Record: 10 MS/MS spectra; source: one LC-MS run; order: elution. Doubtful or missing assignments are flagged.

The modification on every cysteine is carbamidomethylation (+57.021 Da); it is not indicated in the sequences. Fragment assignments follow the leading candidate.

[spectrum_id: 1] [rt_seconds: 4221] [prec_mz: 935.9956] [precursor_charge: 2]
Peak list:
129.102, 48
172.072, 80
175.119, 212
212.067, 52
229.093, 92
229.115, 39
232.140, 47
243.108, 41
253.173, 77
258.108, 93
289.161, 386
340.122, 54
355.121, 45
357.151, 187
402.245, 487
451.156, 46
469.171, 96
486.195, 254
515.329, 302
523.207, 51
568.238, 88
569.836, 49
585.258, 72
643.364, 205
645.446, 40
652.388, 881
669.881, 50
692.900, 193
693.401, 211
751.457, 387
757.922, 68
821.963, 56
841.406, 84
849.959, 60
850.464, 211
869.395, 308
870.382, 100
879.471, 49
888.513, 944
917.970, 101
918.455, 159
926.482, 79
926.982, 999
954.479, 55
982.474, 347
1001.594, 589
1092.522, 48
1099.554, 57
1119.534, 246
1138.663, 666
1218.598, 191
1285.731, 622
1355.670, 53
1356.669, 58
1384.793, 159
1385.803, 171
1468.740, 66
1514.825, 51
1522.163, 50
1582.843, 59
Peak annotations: 172.072 b2, 175.119 y1, 212.067 b3-NH3, 229.093 b3, 232.140 y2, 243.108 int GGQ, 258.108 int QE, 289.161 y3, 340.122 b4-NH3, 357.151 b4, 402.245 y4, 469.171 b5-NH3, 486.195 b5, 515.329 y5, 568.238 b6-NH3, 569.836 y10 2+, 585.258 b6, 643.364 y11 2+, 652.388 y6, 692.900 y12 2+, 693.401 y12 2+ isotope, 751.457 y7, 849.959 y15 2+, 850.464 y15 2+ isotope, 869.395 b8, 888.513 y8, 926.482 prec-H2O 2+, 926.982 prec-NH3 2+, 954.479 a9, 982.474 b9, 1001.594 y9, 1119.534 b10, 1138.663 y10, 1218.598 b11, 1285.731 y11, 1355.670 b12, 1356.669 b12 isotope, 1384.793 y12, 1385.803 y12 isotope, 1468.740 b13
Ranked matches:
- NGGQEVFHLHVHILGGR with an M+1 precursor | 0.99
Matched intensity: 89%

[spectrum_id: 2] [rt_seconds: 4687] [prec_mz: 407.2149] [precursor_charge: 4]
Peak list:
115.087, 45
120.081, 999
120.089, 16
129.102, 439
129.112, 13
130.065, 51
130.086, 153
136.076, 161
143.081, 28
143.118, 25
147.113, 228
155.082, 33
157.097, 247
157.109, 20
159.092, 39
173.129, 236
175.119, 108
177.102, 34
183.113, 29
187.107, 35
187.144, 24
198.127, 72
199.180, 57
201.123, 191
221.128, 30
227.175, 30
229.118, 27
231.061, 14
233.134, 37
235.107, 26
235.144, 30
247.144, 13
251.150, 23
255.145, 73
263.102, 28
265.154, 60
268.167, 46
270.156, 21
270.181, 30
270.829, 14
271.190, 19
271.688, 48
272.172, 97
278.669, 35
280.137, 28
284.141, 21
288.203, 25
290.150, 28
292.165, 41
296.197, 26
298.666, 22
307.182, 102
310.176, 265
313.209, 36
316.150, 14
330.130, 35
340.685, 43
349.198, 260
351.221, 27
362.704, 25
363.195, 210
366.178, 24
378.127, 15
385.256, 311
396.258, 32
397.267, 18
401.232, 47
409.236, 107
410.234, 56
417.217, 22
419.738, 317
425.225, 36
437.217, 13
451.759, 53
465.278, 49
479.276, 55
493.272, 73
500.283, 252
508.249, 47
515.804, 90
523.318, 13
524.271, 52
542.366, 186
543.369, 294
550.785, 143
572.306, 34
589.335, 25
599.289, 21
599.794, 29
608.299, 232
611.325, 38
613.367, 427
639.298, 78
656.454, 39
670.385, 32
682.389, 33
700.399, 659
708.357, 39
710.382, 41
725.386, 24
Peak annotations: 120.081 immonium F, 129.102 y1-H2O, 129.112 a1, 130.086 y1-NH3, 136.076 immonium Y, 147.113 y1, 157.109 b2 2+, 159.092 immonium W, 270.156 b4 2+, 292.165 y2-H2O, 310.176 y2, 313.209 b2, 330.130 int DDV, 363.195 b5 2+, 378.127 int FDD, 419.738 b6 2+, 425.225 b3-NH3, 493.272 b7 2+, 524.271 y4, 550.785 b8 2+, 599.289 b9-H2O 2+, 599.794 b9-H2O 2+ isotope, 608.299 b9 2+, 639.298 y5, 708.357 b5-NH3, 725.386 b5
Ranked matches:
- RREPWLFDDVYK with an M+2 precursor | 0.99
Matched intensity: 40%

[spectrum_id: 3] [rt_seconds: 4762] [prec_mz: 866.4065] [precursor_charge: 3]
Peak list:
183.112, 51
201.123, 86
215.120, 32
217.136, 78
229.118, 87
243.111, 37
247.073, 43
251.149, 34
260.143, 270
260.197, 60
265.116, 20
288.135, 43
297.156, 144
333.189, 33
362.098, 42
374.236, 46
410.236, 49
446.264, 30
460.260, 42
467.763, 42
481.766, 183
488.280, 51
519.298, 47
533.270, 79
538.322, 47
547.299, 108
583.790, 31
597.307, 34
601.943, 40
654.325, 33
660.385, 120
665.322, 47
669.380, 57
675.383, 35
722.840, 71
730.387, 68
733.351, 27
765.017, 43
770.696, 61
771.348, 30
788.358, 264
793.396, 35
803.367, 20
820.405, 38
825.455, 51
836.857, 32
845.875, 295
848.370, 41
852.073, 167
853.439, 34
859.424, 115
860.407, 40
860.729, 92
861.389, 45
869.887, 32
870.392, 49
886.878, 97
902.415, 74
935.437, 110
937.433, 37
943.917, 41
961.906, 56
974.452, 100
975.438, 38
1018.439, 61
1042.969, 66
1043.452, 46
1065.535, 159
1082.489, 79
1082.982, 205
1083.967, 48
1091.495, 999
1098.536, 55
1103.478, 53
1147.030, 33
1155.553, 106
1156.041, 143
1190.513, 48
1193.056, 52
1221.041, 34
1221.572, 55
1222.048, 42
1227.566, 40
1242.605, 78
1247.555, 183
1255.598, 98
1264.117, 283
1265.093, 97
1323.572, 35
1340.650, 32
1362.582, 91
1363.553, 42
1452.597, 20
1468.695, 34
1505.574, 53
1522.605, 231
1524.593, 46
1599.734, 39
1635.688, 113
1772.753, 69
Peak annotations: 251.149 int IH, 260.143 a2, 260.197 y2, 288.135 b2, 297.156 int PAQ, 374.236 y3, 410.236 int PAQI, 481.766 b8 2+, 488.280 y4, 547.299 int PAQIH, 660.385 int PAQIHI, 730.387 y6, 770.696 y20 3+, 803.367 b14-H2O 2+, 825.455 b7, 859.424 y7, 860.407 prec-H2O 3+, 860.729 prec-NH3 3+, 861.389 b15-NH3 2+, 869.887 b15 2+, 870.392 b15 2+ isotope, 886.878 y15 2+, 974.452 y8, 1042.969 y18 2+, 1082.489 y19-H2O 2+, 1082.982 y19-NH3 2+, 1091.495 y19 2+, 1103.478 y9, 1147.030 y20-NH3 2+, 1155.553 y20 2+, 1190.513 y10, 1221.041 y21 2+, 1247.555 y11, 1362.582 y12, 1505.574 y13-NH3, 1522.605 y13, 1635.688 y14, 1772.753 y15
Ranked matches:
- (+43.01)-LMKPAQIHICDGSEDENQNNIK | 0.75

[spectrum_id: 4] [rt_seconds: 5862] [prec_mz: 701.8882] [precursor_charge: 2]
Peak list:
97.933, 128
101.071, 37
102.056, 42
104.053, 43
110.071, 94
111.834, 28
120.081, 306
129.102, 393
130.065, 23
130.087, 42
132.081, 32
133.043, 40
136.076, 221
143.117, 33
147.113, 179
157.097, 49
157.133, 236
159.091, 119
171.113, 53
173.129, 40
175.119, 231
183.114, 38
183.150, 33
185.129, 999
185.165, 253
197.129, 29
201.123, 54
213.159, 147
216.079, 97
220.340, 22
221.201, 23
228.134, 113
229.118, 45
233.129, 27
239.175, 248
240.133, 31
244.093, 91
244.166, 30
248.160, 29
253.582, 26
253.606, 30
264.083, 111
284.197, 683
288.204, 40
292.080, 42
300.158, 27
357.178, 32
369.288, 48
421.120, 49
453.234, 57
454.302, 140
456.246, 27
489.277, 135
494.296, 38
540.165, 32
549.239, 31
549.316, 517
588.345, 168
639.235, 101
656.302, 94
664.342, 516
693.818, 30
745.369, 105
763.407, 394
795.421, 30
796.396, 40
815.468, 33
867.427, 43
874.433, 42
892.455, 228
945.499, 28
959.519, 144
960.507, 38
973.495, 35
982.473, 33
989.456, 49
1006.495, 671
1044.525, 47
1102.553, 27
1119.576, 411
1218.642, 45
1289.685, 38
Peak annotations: 102.056 immonium E, 120.081 immonium F, 143.117 int AV-CO, 157.133 a2, 171.113 int AV, 175.119 y1, 185.129 b2, 185.165 int VI-CO, 201.123 int EV-CO, 213.159 int VI, 228.134 int IN, 229.118 int EV, 244.093 int NE, 284.197 b3, 288.204 y2, 357.178 int INE, 456.246 int VINE, 494.296 b5-NH3, 549.316 y4, 664.342 y5, 763.407 y6, 892.455 y7, 1006.495 y8, 1102.553 y9-NH3, 1119.576 y9, 1218.642 y10, 1289.685 y11
Ranked matches:
- IAVINEVN(+0.98)NFLR | 0.98
Matched intensity: 62%

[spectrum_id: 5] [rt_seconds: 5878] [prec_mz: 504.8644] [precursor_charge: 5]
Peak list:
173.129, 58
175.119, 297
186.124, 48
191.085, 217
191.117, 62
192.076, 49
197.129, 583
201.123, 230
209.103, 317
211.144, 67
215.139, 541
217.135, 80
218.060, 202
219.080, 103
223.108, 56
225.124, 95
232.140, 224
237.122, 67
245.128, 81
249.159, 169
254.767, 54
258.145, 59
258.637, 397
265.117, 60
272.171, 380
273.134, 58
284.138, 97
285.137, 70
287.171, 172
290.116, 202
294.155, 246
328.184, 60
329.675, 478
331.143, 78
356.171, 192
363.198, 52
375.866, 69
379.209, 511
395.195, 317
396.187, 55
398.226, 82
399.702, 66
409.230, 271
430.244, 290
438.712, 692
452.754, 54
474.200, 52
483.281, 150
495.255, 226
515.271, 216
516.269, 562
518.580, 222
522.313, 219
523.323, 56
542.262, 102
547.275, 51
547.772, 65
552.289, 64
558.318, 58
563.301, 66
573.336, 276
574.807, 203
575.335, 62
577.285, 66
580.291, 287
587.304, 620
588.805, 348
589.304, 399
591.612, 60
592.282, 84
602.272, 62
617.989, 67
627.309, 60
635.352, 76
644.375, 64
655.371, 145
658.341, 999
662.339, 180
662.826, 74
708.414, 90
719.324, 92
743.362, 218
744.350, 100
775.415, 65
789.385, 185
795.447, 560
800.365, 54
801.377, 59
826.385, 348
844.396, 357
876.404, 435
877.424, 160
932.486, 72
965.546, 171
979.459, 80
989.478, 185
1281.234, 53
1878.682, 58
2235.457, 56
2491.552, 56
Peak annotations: 175.119 y1, 186.124 b2, 272.171 y2, 375.866 y10 3+, 398.226 y7 2+, 409.230 y3, 483.281 y9 2+, 515.271 b10 2+, 522.313 y4, 563.301 y10 2+, 575.335 b6, 580.291 b11-NH3 2+, 588.805 b11 2+, 589.304 b11 2+ isotope, 662.339 b12 2+, 708.414 y6, 795.447 y7, 801.377 b8-H2O, 932.486 b9, 965.546 y9
Ranked matches:
- GKGFKGEDLPFFACGISSVIHPR with an M+1 precursor | 0.99
Matched intensity: 22%

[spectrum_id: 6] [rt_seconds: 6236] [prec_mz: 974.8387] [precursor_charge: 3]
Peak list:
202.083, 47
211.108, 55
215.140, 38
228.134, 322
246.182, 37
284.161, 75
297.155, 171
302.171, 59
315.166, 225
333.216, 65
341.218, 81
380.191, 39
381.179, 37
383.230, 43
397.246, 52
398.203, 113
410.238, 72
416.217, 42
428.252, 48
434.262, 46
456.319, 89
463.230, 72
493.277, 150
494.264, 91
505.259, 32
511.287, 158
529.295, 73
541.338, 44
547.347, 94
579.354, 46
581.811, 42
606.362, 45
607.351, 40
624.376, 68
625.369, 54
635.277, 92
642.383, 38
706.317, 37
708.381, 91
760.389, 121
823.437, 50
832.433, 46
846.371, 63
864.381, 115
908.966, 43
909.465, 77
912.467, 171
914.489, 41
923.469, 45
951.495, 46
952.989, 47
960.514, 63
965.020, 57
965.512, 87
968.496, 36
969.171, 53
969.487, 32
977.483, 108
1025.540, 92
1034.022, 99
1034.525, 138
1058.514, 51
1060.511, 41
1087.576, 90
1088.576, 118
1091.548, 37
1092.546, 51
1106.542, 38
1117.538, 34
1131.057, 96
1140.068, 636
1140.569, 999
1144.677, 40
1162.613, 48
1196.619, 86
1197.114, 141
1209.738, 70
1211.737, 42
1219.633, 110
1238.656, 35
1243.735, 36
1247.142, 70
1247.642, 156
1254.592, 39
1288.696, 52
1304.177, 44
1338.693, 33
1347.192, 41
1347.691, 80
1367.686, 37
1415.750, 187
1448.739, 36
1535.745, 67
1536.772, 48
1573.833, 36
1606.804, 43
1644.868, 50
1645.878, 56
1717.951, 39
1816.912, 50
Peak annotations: 202.083 int NS, 211.108 b2-NH3, 215.140 int LT, 228.134 b2, 246.182 y2, 284.161 int SLT-H2O, 297.155 b3-H2O, 302.171 int SLT, 315.166 b3, 333.216 y3, 410.238 b4-H2O, 416.217 int NSLT, 428.252 b4, 434.262 y4, 463.230 int PDIH, 511.287 b5-H2O, 529.295 b5, 547.347 y5, 581.811 y10 2+, 624.376 b6-H2O, 635.277 int PDIHGD, 642.383 b6, 708.381 y13 2+, 908.966 y18 2+, 909.465 y18 2+ isotope, 912.467 y8, 968.496 prec-NH3 3+, 977.483 y19 2+, 1025.540 y9, 1034.022 y20 2+, 1034.525 y20 2+ isotope, 1087.576 b10-NH3, 1088.576 b10-NH3 isotope, 1091.548 y21 2+, 1131.057 y22-H2O 2+, 1140.068 y22 2+, 1140.569 y22 2+ isotope, 1162.613 y10, 1196.619 y23 2+, 1197.114 y23 2+ isotope, 1219.633 y11, 1247.142 y24 2+, 1247.642 y24 2+ isotope, 1338.693 y26-NH3 2+, 1347.192 y26 2+, 1347.691 b13, 1415.750 y13, 1573.833 y15, 1644.868 y16, 1645.878 y16 isotope, 1816.912 y18
Ranked matches:
- LNSLTIPDIHGDAGTPVGHISYDLTSVK with an M+2 precursor | 0.99
Matched intensity: 69%

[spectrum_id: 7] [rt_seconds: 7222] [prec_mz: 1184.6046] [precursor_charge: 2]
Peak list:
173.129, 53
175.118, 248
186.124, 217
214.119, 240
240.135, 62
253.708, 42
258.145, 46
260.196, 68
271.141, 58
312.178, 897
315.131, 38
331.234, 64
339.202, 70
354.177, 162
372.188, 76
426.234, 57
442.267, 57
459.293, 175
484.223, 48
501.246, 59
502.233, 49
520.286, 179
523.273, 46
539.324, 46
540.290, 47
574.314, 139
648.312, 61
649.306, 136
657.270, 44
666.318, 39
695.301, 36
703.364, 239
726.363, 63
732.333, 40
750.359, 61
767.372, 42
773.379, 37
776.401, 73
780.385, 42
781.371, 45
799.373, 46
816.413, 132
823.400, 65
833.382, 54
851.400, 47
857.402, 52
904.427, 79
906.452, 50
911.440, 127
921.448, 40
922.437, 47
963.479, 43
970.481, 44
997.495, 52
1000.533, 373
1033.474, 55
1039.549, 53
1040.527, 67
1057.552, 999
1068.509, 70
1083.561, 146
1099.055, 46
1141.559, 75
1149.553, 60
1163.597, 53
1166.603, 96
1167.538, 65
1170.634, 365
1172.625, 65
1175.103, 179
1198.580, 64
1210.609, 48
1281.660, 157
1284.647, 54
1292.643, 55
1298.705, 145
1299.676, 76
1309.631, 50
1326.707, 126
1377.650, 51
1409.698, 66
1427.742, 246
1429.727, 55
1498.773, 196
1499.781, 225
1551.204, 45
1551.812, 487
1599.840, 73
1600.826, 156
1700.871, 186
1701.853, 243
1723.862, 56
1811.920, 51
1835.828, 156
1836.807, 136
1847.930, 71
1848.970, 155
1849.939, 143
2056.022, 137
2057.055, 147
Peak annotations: 175.118 y1, 240.135 b3-H2O, 258.145 b3, 312.178 y2, 339.202 b4-H2O, 372.188 int QKD, 426.234 b5-H2O, 539.324 b6-H2O, 540.290 y4, 726.363 y5, 776.401 y12 2+, 816.413 b9, 857.402 y6, 970.481 y7, 997.495 y17-NH3 2+, 1083.561 y8, 1099.055 y19 2+, 1175.103 prec-H2O 2+, 1284.647 b13, 1326.707 y10, 1551.812 y12, 1723.862 y14, 2056.022 b19
Ranked matches:
- GLSVSLSGDPQKDIIMWLDHR with an M+1 precursor | 0.99
Matched intensity: 27%

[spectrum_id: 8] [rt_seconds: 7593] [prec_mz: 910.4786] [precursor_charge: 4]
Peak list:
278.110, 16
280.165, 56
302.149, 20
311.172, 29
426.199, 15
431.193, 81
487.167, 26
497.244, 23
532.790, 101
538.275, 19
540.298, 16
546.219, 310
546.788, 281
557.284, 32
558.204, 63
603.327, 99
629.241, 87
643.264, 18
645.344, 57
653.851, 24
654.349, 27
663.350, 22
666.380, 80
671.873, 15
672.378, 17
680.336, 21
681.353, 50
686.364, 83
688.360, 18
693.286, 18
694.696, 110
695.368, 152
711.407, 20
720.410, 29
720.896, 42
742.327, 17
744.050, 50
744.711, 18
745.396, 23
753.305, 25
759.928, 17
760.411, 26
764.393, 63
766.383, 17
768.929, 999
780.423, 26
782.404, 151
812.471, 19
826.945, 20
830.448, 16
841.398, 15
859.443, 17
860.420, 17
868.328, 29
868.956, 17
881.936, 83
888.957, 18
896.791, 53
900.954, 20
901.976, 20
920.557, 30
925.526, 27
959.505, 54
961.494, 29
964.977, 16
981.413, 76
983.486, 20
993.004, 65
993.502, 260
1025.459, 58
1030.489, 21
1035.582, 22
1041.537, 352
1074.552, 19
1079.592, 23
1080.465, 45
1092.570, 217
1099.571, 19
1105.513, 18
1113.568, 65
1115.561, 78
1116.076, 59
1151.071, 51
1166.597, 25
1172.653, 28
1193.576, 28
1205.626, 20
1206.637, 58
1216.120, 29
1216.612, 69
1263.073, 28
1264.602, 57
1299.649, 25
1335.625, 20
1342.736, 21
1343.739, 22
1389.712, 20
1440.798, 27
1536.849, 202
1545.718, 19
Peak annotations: 302.149 int FPG, 311.172 int PNV, 431.193 int PGFE, 546.219 int PGFED, 663.350 b8-H2O, 671.873 y11 2+, 672.378 y11 2+ isotope, 681.353 b8, 694.696 y18 3+, 711.407 y12-H2O 2+, 720.410 y12 2+, 759.928 y13-H2O 2+, 760.411 y13-NH3 2+, 764.393 b9-H2O, 768.929 y13 2+, 782.404 b9, 920.557 y7, 993.004 y17 2+, 993.502 b11, 1035.582 y8, 1041.537 y18 2+, 1074.552 b12-H2O, 1092.570 b12, 1172.653 y9, 1216.120 y21 2+, 1216.612 y21 2+ isotope, 1342.736 y11, 1343.739 y11 isotope, 1536.849 y13
Ranked matches:
- APGGPTSLTPNVLTTFPGFEDPPGLHDKVEYLLR with an M+3 precursor | 0.90
Matched intensity: 53%

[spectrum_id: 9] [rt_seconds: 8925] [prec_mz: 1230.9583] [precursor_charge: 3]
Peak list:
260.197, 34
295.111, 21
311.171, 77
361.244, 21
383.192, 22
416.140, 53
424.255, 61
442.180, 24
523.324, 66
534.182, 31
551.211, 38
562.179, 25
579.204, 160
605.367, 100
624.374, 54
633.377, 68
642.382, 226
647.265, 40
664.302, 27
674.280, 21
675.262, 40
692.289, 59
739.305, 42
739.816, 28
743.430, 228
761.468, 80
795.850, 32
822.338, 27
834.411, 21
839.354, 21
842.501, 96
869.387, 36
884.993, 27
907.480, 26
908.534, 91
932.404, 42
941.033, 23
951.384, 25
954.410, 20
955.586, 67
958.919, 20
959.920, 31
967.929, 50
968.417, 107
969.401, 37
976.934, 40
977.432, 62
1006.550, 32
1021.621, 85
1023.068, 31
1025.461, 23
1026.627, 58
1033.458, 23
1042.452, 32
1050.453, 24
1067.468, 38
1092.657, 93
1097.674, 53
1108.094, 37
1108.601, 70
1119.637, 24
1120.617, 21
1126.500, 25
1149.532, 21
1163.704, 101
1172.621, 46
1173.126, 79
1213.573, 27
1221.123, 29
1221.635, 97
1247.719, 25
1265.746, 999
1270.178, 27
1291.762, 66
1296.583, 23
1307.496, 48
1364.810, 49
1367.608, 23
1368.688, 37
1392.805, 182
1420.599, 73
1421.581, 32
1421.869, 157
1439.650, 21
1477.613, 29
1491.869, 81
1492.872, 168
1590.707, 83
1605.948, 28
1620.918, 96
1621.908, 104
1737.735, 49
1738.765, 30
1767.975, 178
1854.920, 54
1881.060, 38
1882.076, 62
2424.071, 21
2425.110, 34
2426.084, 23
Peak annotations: 260.197 y2, 295.111 b2, 311.171 int PAAA, 383.192 int PADV, 416.140 int DENG, 424.255 int PAAAL, 442.180 b3, 523.324 int PAAALV, 624.374 y6-H2O, 633.377 y13 2+, 642.382 y6, 739.305 b14 2+, 743.430 y7, 795.850 b15 2+, 842.501 y8, 869.387 b16 2+, 932.404 b18-H2O 2+, 955.586 y9, 967.929 b19-H2O 2+, 968.417 b19-NH3 2+, 976.934 b19 2+, 977.432 b19 2+ isotope, 1026.627 y10, 1033.458 b20-H2O 2+, 1042.452 b20 2+, 1097.674 y11, 1247.719 y13-H2O, 1265.746 y13, 1296.583 b26 2+, 1307.496 b12, 1364.810 y14, 1420.599 b13, 1477.613 b14, 1492.872 y16, 1590.707 b15, 1605.948 y17, 2424.071 b24
Ranked matches:
- MYFADENGHNGALGLFGSAMLAGVPAAALVTPADVIK with an M+2 precursor | 0.99
Matched intensity: 50%

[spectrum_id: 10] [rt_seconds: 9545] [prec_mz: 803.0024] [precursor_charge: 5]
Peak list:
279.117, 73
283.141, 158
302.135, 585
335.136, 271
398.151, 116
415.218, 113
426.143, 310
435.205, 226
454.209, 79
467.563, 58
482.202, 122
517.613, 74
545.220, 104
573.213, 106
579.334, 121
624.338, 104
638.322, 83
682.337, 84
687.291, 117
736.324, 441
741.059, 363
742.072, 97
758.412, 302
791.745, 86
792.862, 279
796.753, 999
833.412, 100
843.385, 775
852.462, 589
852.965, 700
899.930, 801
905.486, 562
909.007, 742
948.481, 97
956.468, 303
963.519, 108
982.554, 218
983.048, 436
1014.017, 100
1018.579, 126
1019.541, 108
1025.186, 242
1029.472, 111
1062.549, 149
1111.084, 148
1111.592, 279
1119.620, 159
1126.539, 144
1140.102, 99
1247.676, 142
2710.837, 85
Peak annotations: 283.141 int NAP, 302.135 b3, 335.136 y5-H2O 2+, 415.218 b4, 435.205 y3, 687.291 y5, 736.324 y12 2+, 792.862 y13 2+, 843.385 y14 2+, 899.930 y15 2+, 956.468 y16 2+, 1029.472 y8, 1062.549 y28 3+, 1126.539 y9
Ranked matches:
- TAELFMMITETSKTDLTALILTLCNAPDKVHDMER with an M+2 precursor | 0.90
Matched intensity: 35%

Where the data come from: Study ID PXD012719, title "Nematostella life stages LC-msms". Taxonomy: Nematostella vectensis. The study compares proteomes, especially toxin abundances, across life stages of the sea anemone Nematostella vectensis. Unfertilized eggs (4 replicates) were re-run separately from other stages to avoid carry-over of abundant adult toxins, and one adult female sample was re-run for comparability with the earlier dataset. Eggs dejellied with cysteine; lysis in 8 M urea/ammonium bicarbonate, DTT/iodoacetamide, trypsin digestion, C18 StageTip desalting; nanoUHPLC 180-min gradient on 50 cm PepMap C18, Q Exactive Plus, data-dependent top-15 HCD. The protein sample was treated with trypsin for digestion. The technique used to fragment the peptides was HCD.